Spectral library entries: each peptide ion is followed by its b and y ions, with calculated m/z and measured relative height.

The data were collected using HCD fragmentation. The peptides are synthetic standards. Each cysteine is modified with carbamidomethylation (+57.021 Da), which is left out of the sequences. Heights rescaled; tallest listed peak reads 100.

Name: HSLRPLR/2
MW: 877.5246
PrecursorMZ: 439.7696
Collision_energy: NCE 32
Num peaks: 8
175.119 100 y1
225.098 38 b2
327.724 7 y5²⁺
371.240 21 y6²⁺
385.256 35 y3
494.283 11 b4
704.420 35 b6
741.473 9 y6

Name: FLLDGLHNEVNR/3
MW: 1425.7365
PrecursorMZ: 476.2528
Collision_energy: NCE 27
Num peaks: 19
175.119 1 y1
261.160 13 b2
289.162 1 y2
374.244 1 b3
384.691 12 y6²⁺
388.230 2 y3
441.233 2 y7²⁺
469.744 19 y8²⁺
489.271 1 b4
517.273 2 y4
527.257 24 y9²⁺
546.292 1 b5
583.799 100 y10²⁺
631.316 10 y5
640.341 22 y11²⁺
768.375 8 y6
881.459 1 y7
938.480 1 y8
1053.507 1 y9

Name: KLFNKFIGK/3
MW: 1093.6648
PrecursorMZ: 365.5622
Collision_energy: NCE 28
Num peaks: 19
147.113 52 y1
159.113 4 y3²⁺
204.134 100 y2
232.647 8 y4²⁺
242.186 10 b2
296.694 3 y5²⁺
317.218 66 y3
353.716 8 y6²⁺
389.255 10 b3
427.250 36 y7²⁺
446.276 6 b7²⁺
464.287 64 y4
483.792 36 y8²⁺
503.298 17 b4
592.382 16 y5
631.393 14 b5
706.425 37 y6
778.461 2 b6
853.493 17 y7

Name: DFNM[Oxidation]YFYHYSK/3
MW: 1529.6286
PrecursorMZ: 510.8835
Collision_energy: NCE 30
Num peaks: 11
147.113 100 y1
234.145 38 y2
263.103 17 b2
397.208 38 y3
504.235 18 y7²⁺
534.267 52 y4
577.752 32 y8²⁺
634.774 64 y9²⁺
697.330 49 y5
844.399 59 y6
1007.462 79 y7

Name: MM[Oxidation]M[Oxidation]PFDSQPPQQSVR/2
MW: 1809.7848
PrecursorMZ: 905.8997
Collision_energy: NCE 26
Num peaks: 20
175.119 5 y1
274.187 1 y2
279.083 17 b2
361.219 8 y3
426.119 25 b3
489.278 4 y4
670.240 4 b5
693.344 4 y12²⁺
714.389 9 y6
766.862 17 y13²⁺
785.267 10 b6
811.442 100 y7
840.379 3 y14²⁺
939.501 7 y8
1000.357 24 b8
1026.533 13 y9
1141.560 8 y10
1322.521 1 b11
1385.681 26 y12
1532.716 3 y13

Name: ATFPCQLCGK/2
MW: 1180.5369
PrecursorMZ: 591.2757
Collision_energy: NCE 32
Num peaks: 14
147.113 3 y1
173.092 9 b2
204.134 7 y2
303.157 1 y5²⁺
320.160 1 b3
364.165 14 y3
383.173 3 y6²⁺
431.699 100 y7²⁺
477.249 10 y4
505.233 25 y8²⁺
605.308 11 y5
765.338 27 y6
862.391 96 y7
1009.459 11 y8

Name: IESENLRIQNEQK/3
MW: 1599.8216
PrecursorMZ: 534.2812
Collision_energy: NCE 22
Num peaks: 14
147.113 1 y1
243.134 20 b2
275.171 1 y2
330.166 1 b3
421.722 1 b7²⁺
458.254 1 y7²⁺
514.796 1 y8²⁺
518.257 1 y4
571.817 2 y9²⁺
636.339 3 y10²⁺
646.315 1 y5
663.836 1 b11²⁺
679.855 100 y11²⁺
744.376 34 y12²⁺

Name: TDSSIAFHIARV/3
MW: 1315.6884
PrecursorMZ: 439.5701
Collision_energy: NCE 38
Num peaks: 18
118.086 2 y1
217.082 57 b2
274.187 10 y2
298.187 80 y5²⁺
304.114 2 b3
345.224 52 y3
371.722 23 y6²⁺
407.240 25 y7²⁺
458.309 94 y4
463.782 7 y8²⁺
507.298 3 y9²⁺
550.814 3 y10²⁺
595.367 92 y5
608.328 3 y11²⁺
742.436 68 y6
813.473 100 y7
926.557 11 y8
1013.589 5 y9

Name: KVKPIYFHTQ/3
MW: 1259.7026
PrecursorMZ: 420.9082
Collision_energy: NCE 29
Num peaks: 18
147.076 100 y1
228.171 36 b2
248.124 58 y2
283.705 8 b5²⁺
348.161 18 y5²⁺
356.266 11 b3
385.183 42 y3
453.229 32 y7²⁺
507.300 26 b8²⁺
517.277 22 y8²⁺
532.251 61 y4
557.824 23 b9²⁺
566.402 6 b5
566.811 26 y9²⁺
695.315 99 y5
808.399 7 y6
876.534 5 b7
905.452 37 y7

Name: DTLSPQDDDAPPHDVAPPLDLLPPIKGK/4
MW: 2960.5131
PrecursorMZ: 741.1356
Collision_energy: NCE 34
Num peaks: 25
147.113 4 y1
204.134 6 y2
217.082 22 b2
271.687 2 y5²⁺
320.213 24 y6²⁺
330.166 10 b3
332.229 10 y3
376.755 1 y7²⁺
417.198 13 b4
445.313 1 y4
542.366 13 y5
595.879 3 y11²⁺
639.419 100 y6
644.405 35 y12²⁺
752.503 6 y7
849.115 2 y24³⁺
865.587 3 y8
952.554 5 y18²⁺
980.614 5 y9
1093.698 2 y10
1160.613 1 y22²⁺
1190.751 5 y11
1287.803 13 y12
1358.841 2 y13
1674.724 1 b16

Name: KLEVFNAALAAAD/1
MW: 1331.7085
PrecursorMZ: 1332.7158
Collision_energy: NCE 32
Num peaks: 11
242.186 10 b2
371.229 26 b3
470.297 47 b4
617.366 44 b5
731.409 31 b6
802.446 60 b7
873.483 100 b8
986.567 72 b9
1057.604 56 b10
1128.641 38 b11
1199.678 14 b12

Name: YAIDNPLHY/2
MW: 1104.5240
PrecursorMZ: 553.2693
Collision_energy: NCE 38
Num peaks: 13
182.081 14 y1
235.108 44 b2
319.140 100 y2
432.224 6 y3
463.219 1 b4
529.277 31 y4
577.262 10 b5
643.320 15 y5
674.314 1 b6
758.347 20 y6
871.431 14 y7
924.457 1 b8
942.468 11 y8